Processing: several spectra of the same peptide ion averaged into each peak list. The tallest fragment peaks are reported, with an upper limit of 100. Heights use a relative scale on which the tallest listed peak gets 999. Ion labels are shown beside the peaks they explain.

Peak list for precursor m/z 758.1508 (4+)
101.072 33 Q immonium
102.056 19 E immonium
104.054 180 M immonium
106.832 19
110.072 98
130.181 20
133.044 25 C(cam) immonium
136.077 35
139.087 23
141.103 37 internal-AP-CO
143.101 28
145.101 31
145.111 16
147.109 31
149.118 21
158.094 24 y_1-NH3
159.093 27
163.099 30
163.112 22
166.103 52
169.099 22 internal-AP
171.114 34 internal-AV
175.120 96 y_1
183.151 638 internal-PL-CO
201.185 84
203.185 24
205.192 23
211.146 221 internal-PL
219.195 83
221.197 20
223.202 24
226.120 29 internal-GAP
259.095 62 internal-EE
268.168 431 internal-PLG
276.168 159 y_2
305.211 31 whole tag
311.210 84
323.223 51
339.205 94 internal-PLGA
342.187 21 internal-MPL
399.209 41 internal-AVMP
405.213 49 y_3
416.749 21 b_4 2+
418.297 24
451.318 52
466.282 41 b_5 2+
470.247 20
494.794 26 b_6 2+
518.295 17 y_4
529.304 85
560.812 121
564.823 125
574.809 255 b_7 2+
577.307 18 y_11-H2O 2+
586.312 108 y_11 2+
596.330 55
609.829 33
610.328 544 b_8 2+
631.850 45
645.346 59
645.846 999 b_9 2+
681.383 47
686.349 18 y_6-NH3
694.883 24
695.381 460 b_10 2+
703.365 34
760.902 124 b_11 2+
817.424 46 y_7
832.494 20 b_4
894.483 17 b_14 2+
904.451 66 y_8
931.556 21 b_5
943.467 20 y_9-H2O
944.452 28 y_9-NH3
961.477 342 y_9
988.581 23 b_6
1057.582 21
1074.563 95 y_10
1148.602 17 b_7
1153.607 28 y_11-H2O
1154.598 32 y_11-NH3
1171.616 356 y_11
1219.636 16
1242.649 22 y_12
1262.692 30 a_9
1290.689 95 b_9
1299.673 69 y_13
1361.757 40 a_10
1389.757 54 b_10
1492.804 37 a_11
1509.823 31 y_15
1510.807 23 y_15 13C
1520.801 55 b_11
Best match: [iTRAQ8plex]-RLEEVGC[Carbamidomethyl]AAVMPLGAPIGSNQGLETR 99%
Molecular formula: C121[13C]7H217N38[15N]O41S2
Calculated monoisotopic mass: 3028.5741 Da
Cleavages seen: 19 of 25
Residues whose order the peaks leave open: R1-E4, P12-L13, N20-G22

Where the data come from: Source organism: Escherichia coli. For these spectra the fragmentation method was HCD.